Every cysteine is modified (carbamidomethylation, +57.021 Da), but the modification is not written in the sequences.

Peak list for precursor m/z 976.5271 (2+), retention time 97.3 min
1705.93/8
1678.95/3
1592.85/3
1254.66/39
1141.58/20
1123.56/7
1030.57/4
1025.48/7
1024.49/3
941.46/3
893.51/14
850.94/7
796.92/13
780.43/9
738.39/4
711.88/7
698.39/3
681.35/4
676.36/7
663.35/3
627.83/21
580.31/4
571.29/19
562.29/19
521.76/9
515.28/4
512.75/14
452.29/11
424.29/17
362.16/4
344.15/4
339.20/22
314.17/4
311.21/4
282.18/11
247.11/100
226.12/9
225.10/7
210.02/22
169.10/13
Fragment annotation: 169.10 internal PA | 225.10 b2+ | 226.12 internal PQ | 247.11 y2+ | 282.18 internal LPA | 339.20 internal PALG | 344.15 b3-H2O+ | 362.16 b3+ | 452.29 internal PALGL | 512.75 b10-H2O++ | 521.76 b10++ | 562.29 b11-H2O++ | 571.29 b11++ | 580.31 internal PPQGTV | 627.83 b12++ | 676.36 b13++ | 698.39 y7+ | 711.88 b14++ | 796.92 b16++ | 941.46 b9+ | 1024.49 b10-H2O+ | 1025.48 b10-NH3+ | 1123.56 b11-H2O+ | 1141.58 b11+ | 1254.66 b12+ | 1592.85 b16+ | 1705.93 b17+
Proposed sequence: SHHPPQGTVTVLPALGLPM
Certainty: firm
Chemical formula: C88H142N24O24S; Theoretical neutral mass: 1951.0350 Da; Matched intensity: 80%; From protein: Fetuin B (fetub, A0A1S3KK24); Location: 428-446; Specificity: one end was not made by the enzyme; Order not shown by the fragments: S1-H2, P4-V9, L15-G16, P18-M19

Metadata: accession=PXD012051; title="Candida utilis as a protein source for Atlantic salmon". The specimen is from Salmo salar. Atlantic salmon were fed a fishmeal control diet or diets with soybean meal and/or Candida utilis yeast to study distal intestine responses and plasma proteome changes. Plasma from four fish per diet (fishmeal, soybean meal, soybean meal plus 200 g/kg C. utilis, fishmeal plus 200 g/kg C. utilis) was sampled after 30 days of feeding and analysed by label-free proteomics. Sample details: material: blood plasma. Protein digestion was performed with trypsin. MS/MS acquired on Q Exactive.